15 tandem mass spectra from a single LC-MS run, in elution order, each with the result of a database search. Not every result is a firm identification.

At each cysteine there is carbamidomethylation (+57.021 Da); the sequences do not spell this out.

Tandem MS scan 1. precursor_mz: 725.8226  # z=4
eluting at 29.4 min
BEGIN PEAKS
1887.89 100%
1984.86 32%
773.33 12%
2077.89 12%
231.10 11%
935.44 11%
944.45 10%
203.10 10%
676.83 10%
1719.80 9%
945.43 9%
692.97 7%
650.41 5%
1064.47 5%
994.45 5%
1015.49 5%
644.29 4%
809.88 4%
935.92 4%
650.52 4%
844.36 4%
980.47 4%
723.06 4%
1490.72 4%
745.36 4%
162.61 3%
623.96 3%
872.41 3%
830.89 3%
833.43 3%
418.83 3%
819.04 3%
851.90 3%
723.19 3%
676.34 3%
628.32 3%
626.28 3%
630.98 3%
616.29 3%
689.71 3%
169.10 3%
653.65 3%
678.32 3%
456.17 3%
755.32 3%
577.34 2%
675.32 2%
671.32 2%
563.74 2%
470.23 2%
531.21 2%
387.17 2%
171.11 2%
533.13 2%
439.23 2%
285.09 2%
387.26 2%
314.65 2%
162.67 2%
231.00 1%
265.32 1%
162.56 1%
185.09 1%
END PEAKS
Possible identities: {"TEAGDGIEAAPATEGDATKS(ph)DGEAAKETK": "low, 45%", "TEAGDGIEAAPATEGDAT(ph)KSDGEAAKETK": "low, 40%", "anything else": "very low, 15%"}
Positional isomers that this scan does not fully resolve.
Peak identities (top candidate): internal AP (169.10), internal GI (171.11), a2 (203.10), b2 (231.10), b5-H2O (456.17), b6 (531.21), a7 (616.29), b7-H2O (626.28), b7 (644.29), y15-H3PO4++ (745.36), b8-H2O (755.32), b8 (773.33), y16-H3PO4++ (809.88), y8 (833.43), b9 (844.36), y18-H2O++ (935.92), y19-H3PO4++ (944.45), b11-H2O (994.45), y21-H3PO4++ (1015.49), y21++ (1064.47), y17-H3PO4 (1719.80), y19-H3PO4 (1887.89)

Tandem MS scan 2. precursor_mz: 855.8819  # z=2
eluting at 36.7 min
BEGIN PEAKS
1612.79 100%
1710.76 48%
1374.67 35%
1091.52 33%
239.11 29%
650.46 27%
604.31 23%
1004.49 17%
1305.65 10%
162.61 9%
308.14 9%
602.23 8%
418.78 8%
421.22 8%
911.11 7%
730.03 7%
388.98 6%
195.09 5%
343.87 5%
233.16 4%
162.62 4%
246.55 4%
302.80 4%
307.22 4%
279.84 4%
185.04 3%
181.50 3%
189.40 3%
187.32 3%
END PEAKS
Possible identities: {"THS(ph)LTSSQNAPNAFR": "fairly high, 90%"}
Mods: phosphorylation on S3
Formula: C68H108N23O27P
Share of listed intensity explained: 51%
Peak identities: b2 (239.11), b3-H3PO4 (308.14), b4-H3PO4 (421.22), b5-H2O (602.23), y5 (604.31), y9 (1004.49), y10 (1091.52), y12 (1305.65), y13-H3PO4 (1374.67), precursor (1710.76)

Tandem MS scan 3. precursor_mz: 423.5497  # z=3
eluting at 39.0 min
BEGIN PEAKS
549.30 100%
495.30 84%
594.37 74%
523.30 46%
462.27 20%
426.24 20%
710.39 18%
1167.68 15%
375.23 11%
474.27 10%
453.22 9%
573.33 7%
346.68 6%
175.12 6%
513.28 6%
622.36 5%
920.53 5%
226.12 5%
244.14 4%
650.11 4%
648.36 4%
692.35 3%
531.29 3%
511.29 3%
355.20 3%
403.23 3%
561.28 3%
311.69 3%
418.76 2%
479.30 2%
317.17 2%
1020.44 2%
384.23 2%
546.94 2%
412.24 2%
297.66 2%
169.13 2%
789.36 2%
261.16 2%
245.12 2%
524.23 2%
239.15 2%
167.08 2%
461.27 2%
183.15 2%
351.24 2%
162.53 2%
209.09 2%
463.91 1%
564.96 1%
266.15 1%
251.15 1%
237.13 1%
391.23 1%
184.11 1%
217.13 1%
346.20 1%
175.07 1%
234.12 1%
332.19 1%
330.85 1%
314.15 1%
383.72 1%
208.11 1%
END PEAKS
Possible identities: {"SRLS(ph)PVSSLSR": "fairly high, 95%", "S(ph)RLSPVSSLSR": "very low, 5%"}
Positional isomers that this scan does not fully resolve.
Mods: phosphorylation on S4
Formula: C49H90N17O20P
Share of listed intensity explained: 43%
Peak identities (top candidate): internal SS (175.07), y1 (175.12), b2 (244.14), y2-NH3 (245.12), y5-H2O++ (266.15), b6-H3PO4++ (311.69), b7-H3PO4++ (355.20), y3 (375.23), b4-H3PO4 (426.24), y4 (462.27), b5-H3PO4 (523.30), b4 (524.23), y5-H2O (531.29), y5 (549.30), b6-H3PO4 (622.36), y6 (648.36), b7-H2O (789.36)
Probable second peptide in the scan: DKNWQTPLHVAAANK (4+), giving y2 (261.16), y3 (332.19), y4 (403.23), y5 (474.27), y6 (573.33), y7 (710.39), y9 (920.53)

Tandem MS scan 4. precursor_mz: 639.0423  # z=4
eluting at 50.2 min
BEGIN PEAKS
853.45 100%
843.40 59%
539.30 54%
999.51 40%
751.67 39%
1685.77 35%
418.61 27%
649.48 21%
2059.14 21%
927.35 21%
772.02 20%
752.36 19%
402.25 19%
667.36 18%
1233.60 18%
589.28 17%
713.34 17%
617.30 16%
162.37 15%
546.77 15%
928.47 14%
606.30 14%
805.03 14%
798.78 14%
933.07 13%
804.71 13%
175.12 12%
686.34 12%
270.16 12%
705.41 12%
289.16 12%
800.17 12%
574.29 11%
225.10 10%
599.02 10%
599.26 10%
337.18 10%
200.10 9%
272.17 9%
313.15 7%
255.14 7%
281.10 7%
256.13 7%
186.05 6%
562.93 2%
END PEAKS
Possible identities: {"AAGTGGGKTS(ph)PMSHSFANFQHLNR": "medium, 70%", "AAGT(ph)GGGKTSPMSHSFANFQHLNR": "very low, 15%", "AAGTGGGKT(ph)SPMSHSFANFQHLNR": "very low, 5%"}
Positional isomers that this scan does not fully resolve.
Peak identities (top candidate): y1 (175.12), b3 (200.10), internal SH (225.10), y4++ (270.16), y2 (289.16), y3 (402.25), y4 (539.30), y10++ (617.30), y5 (667.36), y20+++ (751.67), y14++ (843.40), y7 (928.47), y8 (999.51), y10 (1233.60), y14 (1685.77)

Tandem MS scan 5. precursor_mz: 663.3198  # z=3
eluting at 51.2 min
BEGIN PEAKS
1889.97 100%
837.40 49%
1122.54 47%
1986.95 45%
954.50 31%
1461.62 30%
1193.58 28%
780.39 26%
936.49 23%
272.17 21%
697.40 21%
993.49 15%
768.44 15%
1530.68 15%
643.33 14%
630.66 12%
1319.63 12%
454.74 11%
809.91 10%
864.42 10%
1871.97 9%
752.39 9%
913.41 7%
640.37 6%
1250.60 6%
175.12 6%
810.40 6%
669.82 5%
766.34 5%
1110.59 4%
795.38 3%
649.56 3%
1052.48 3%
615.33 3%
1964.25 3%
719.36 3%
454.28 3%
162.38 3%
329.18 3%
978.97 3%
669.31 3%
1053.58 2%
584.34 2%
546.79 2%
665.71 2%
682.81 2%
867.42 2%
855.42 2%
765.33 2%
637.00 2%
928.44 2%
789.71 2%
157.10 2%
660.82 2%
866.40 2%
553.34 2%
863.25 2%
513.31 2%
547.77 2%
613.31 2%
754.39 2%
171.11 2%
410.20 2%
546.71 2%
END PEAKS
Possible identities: {"RPGQGFHGVGEAGSVLS(ph)PR": "high, 99%"}
Mods: phosphorylation on S17
Formula: C82H131N28O28P
Share of listed intensity explained: 57%
Peak identities: internal GV (157.10), y1 (175.12), y2 (272.17), b8-H2O++ (410.20), y4-H3PO4 (454.28), y5-H3PO4 (553.34), a6 (615.33), precursor-H3PO4+++ (630.66), y6-H3PO4 (640.37), b6 (643.33), b14-NH3++ (660.82), b14++ (669.31), y7-H3PO4 (697.40), a7 (752.39), y15-H2O++ (766.34), y8-H3PO4 (768.44), b7 (780.39), y7 (795.38), b17-H3PO4++ (809.91), b8 (837.40), y8 (866.40), y18-H3PO4++ (867.42), b9 (936.49), y10-H3PO4 (954.50), b10 (993.49), y10 (1052.48), y11-H3PO4 (1053.58), y12-H3PO4 (1110.59), b11 (1122.54), b12 (1193.58), b13 (1250.60), b14-H2O (1319.63)

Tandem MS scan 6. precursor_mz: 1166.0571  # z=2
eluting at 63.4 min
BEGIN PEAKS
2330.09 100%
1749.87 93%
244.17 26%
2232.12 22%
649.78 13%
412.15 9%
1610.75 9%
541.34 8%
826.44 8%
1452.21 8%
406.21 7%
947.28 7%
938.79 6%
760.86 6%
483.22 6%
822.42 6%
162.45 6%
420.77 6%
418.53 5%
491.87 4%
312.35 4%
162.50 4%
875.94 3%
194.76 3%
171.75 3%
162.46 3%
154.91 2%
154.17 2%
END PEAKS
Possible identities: {"(pyro)-QGQDVAPPPNPGPQRTS(ph)PTVPK": "low, 50%", "(pyro)-QGQDVAPPPNPGPQRT(ph)SPTVPK": "very low, 10%", "anything else": "low, 40%"}
Positional isomers that this scan does not fully resolve.
Peak identities (top candidate): y2 (244.17), internal PPPN (406.21), b4 (412.15), y5 (541.34), y16-H3PO4++ (826.44), y16 (1749.87)

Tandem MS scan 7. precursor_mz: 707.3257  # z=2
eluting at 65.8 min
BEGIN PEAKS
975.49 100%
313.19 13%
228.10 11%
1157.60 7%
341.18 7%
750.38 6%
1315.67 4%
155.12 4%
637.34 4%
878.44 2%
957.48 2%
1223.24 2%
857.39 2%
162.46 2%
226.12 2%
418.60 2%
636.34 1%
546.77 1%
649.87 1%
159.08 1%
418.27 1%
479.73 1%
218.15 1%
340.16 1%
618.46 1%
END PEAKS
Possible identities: {"SAS(ph)LPQNSMSLAK": "high, 98%"}
Mods: phosphorylation on S3
Formula: C55H97N16O23PS
Share of listed intensity explained: 80%
Peak identities: b2 (159.08), y2 (218.15), internal PQ (226.12), b3-H3PO4 (228.10), internal PQN (340.16), b4-H3PO4 (341.18), y4 (418.27), y9-NH3++ (479.73), y6 (636.34), y7 (750.38), y8 (878.44), y9-H2O (957.48), y9 (975.49), y11-H3PO4 (1157.60)

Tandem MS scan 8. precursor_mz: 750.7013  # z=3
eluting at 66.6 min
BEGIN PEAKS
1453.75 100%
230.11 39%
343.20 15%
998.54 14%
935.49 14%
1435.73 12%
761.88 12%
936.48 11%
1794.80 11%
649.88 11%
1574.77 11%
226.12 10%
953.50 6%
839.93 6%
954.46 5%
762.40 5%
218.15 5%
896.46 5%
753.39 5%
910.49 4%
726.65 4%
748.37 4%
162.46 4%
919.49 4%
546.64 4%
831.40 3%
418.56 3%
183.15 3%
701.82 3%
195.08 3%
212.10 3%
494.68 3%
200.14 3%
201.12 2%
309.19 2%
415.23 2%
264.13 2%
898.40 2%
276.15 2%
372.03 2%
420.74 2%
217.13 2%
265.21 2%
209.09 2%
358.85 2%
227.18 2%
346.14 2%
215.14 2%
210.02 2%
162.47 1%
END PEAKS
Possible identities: {"TQILSSSPPSSS(ph)PPKLTEDAK": "low, 40%", "TQILSSS(ph)PPSSSPPKLTEDAK": "very low, 30%", "TQILSSSPPS(ph)SSPPKLTEDAK": "very low, 10%", "TQILSSSPPSS(ph)SPPKLTEDAK": "very low, 10%"}
Positional isomers that this scan does not fully resolve.
Peak identities (top candidate): y2-H2O (200.14), y2-NH3 (201.12), b2-H2O (212.10), y2 (218.15), b2 (230.11), b3 (343.20), y15-H3PO4++ (761.88), b18-H3PO4++ (910.49), y18++ (954.46), y9 (998.54), y14-H3PO4 (1435.73), b15 (1574.77), y17 (1794.80)

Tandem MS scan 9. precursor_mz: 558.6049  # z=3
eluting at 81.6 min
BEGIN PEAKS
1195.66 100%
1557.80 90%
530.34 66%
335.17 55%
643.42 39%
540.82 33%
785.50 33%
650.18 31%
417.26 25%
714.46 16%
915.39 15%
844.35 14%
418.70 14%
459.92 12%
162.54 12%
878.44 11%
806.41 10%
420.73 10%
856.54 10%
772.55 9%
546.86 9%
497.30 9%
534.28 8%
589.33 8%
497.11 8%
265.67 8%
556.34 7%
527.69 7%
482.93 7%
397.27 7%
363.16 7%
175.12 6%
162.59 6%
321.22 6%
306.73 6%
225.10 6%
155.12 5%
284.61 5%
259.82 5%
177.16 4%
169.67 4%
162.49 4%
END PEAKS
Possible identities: {"(pyro)-QS(ph)SLDSHAAALLNRK": "medium, 65%", "(pyro)-QSS(ph)LDSHAAALLNRK": "very low, 35%"}
Positional isomers that this scan does not fully resolve.
Peak identities (top candidate): internal SH (225.10), y4++ (265.67), y3 (417.26), y9++ (497.30), y4 (530.34), y10++ (540.82), y11-H2O++ (589.33), y5 (643.42), y6 (714.46), y7 (785.50), y8 (856.54), y11 (1195.66)

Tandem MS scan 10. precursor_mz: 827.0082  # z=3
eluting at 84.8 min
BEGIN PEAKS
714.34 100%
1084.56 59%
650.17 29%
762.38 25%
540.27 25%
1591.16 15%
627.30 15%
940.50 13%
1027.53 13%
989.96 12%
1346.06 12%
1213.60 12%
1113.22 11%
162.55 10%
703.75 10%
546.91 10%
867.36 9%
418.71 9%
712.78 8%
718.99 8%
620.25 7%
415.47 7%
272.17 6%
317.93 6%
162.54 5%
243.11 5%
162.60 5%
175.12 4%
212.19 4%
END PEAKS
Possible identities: {"RS(ph)SAGSLDS(ph)NMEGSIISSPHMR": "very low, 20%", "RSS(ph)AGSLDS(ph)NMEGSIISSPHMR": "very low, 15%", "RSSAGS(ph)LDS(ph)NMEGSIISSPHMR": "very low, 15%", "RS(ph)S(ph)AGSLDSNMEGSIISSPHMR": "very low, 10%", "anything else": "low, 40%"}
Positional isomers that this scan does not fully resolve.
Peak identities (top candidate): y1 (175.12), y4 (540.27), y5 (627.30), y6 (714.34), y8 (940.50), y9 (1027.53), y10 (1084.56), y11 (1213.60)

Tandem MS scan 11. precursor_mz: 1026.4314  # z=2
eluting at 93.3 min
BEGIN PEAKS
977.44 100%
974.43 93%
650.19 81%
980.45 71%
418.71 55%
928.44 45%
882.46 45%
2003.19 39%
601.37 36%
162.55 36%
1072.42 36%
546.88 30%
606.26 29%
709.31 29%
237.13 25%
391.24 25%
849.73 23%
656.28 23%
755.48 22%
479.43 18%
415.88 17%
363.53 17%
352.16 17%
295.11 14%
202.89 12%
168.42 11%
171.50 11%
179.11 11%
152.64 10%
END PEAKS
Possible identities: {"VHDGGAS(ph)PDGVPDS(ph)PILMK": "fairly high, 90%"}
Mods: phosphorylation on S7 and phosphorylation on S14
Formula: C81H132N22O34P2S
Share of listed intensity explained: 49%
Peak identities: b2 (237.13), b3 (352.16), y3 (391.24), y5 (601.37), b7-H3PO4 (606.26), y8-H3PO4 (882.46), b11-H3PO4 (974.43), precursor-H3PO4++ (977.44), y8 (980.45), b11 (1072.42)

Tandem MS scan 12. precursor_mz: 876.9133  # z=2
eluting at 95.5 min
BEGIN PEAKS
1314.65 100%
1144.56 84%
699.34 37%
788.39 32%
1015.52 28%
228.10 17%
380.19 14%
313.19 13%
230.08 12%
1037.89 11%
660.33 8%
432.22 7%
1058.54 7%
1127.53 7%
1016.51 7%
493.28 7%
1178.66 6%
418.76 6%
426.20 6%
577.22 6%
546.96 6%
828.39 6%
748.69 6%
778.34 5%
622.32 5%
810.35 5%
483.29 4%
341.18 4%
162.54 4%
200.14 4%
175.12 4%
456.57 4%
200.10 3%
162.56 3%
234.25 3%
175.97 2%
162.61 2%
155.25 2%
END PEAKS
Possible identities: {"SS(ph)AIGIENIQEVQER": "low, 50%", "S(ph)SAIGIENIQEVQER": "low, 45%"}
Positional isomers that this scan does not fully resolve.
Peak identities (top candidate): y1 (175.12), b3-H3PO4 (228.10), b4-H3PO4 (341.18), y3 (432.22), y5 (660.33), y6 (788.39), y8 (1015.52), y9-NH3 (1127.53), y9 (1144.56), y11 (1314.65)

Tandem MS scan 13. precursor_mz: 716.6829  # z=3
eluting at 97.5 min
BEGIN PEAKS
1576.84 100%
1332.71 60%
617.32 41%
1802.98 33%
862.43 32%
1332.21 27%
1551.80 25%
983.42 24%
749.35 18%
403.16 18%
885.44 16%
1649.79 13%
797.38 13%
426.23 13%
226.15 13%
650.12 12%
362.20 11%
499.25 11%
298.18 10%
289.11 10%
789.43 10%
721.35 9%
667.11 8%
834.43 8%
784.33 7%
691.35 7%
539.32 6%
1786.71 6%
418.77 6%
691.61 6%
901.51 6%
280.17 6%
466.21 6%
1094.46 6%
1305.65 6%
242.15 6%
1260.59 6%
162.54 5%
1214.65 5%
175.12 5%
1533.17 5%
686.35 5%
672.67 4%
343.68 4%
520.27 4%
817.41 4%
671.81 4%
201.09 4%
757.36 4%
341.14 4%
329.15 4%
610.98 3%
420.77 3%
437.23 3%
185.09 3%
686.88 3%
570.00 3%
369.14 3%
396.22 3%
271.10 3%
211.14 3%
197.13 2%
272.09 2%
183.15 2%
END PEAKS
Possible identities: {"SNSPLPSIQLQAQS(ph)PSASQK": "fairly high, 90%"}
Mods: phosphorylation on S14
Formula: C87H147N26O35P
Share of listed intensity explained: 31%
Peak identities: b3-H2O (271.10), b3-NH3 (272.09), internal SPL-H2O (280.17), b3 (289.11), internal SPL (298.18), y7-H3PO4++ (343.68), y3 (362.20), b4-NH3 (369.14), internal PSIQ (426.23), b5 (499.25), y5 (520.27), internal PSIQL (539.32), y6 (617.32), y7-H3PO4 (686.35), y7 (784.33), y9-H3PO4 (885.44), y9 (983.42), y10-NH3 (1094.46), y15-H3PO4 (1551.80), y15 (1649.79)

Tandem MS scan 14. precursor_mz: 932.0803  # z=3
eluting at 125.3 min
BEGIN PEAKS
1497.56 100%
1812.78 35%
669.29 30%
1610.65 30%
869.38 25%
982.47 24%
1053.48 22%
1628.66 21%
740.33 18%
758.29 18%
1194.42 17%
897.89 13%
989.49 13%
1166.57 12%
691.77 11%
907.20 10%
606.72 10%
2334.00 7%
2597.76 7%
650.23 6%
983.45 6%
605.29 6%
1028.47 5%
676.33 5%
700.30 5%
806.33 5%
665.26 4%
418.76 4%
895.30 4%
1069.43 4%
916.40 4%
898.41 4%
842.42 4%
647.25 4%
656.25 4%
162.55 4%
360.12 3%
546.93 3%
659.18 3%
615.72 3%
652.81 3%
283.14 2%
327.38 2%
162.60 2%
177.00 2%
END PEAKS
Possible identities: {"EHS(ph)NEHVTESVADLLALEAPM(ox)DYK": "fairly high, 85%", "anything else": "very low, 15%"}
Mods: phosphorylation on S3 and oxidation on M21
Formula: C116H181N30O46PS
Share of listed intensity explained: 75%
Peak identities: internal PM(ox)D (360.12), y5-CH4SO (605.29), b10-H2O++ (606.72), b10++ (615.72), b11-H2O++ (656.25), b5-H2O (659.18), b11++ (665.26), y5 (669.29), y6-CH4SO (676.33), b12-H2O++ (691.77), y6 (740.33), b13++ (758.29), y7 (869.38), b7-H2O (895.30), b16-H2O++ (897.89), b8-H3PO4 (916.40), y9-CH4SO (989.49), y9 (1053.48), y10 (1166.57), b13-H2O (1497.56), b14-H2O (1610.65), b14 (1628.66), b16 (1812.78)

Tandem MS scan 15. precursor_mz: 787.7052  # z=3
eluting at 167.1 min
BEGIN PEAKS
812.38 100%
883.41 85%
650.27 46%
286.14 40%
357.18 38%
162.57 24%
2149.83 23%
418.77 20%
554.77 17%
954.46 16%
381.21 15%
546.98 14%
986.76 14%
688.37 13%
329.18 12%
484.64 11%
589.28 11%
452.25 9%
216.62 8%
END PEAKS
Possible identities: {"GDLAFLQDLLS(ph)PGAAGGTSEFSK": "fairly high, 90%"}
Mods: phosphorylation on S11
Formula: C101H158N25O38P
Share of listed intensity explained: 63%
Peak identities: b3 (286.14), a4 (329.18), b4 (357.18), y3 (381.21), y12++ (554.77), y8 (812.38), y9 (883.41), y10 (954.46)

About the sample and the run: Organism(s): Carassius carassius. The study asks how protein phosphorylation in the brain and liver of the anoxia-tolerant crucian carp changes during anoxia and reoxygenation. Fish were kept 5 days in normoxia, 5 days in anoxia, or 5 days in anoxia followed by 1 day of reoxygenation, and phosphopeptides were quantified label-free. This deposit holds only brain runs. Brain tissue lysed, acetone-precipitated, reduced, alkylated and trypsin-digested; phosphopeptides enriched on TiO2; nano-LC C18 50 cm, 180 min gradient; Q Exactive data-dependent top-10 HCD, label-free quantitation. Sample details: material: brain; extract: phosphopeptides (TiO2 enrichment). Cleavage enzyme: trypsin. Instrument = Q Exactive.